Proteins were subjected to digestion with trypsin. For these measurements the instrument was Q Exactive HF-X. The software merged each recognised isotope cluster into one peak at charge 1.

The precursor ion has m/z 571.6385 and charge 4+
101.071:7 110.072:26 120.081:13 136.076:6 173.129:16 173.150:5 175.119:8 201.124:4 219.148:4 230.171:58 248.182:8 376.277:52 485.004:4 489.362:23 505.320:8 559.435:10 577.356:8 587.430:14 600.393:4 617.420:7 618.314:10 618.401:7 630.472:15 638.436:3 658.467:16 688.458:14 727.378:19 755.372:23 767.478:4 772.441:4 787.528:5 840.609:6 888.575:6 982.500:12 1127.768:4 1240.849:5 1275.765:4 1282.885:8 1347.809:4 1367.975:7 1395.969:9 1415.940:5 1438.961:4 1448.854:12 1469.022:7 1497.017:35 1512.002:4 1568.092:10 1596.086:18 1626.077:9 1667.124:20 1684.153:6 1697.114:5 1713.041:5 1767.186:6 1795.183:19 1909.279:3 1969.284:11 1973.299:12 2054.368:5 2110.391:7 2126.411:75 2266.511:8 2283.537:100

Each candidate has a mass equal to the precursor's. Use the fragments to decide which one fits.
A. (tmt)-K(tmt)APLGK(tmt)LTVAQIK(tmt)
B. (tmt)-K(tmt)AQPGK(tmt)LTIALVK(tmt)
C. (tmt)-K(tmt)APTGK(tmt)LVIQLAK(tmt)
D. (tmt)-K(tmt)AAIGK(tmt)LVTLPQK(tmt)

It's A: (tmt)-K(tmt)APLGK(tmt)LTVAQIK(tmt). Ion matches (b and y): 17 for A, 6 for B, 7 for C and 6 for D.

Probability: 0.99
Peak assignments:
101.071: imm(Q)
230.171: cleaved tag
376.277: y1
489.362: y2
559.435: a1
587.430: b1
600.393: y3-NH3
617.420: y3
630.472: a2
658.467: b2
688.458: y4
787.528: y5
888.575: y6
1282.885: b6
1367.975: a7
1395.969: b7
1415.940: y9
1469.022: a8
1497.017: b8
1512.002: y10-NH3
1568.092: a9
1596.086: b9
1626.077: y11
1667.124: b10
1697.114: y12
1767.186: a11
1795.183: b11
2283.537: prec